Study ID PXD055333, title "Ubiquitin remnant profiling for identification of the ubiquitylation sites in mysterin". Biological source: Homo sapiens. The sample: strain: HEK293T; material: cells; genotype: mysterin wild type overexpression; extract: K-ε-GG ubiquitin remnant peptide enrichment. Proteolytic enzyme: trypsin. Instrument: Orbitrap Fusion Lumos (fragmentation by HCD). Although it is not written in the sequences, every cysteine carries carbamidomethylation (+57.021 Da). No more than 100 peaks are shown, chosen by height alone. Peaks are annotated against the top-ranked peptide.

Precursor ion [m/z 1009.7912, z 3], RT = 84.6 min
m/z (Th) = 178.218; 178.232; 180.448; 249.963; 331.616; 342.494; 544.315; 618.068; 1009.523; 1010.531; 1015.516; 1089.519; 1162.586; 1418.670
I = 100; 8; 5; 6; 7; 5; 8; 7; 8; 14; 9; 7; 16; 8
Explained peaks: 544.315 y4 | 1015.516 y8 | 1162.586 y9 +F
Possible sequences: {"MNESDAWFEEK(gg)QQQFENLDQQLR": 0.60}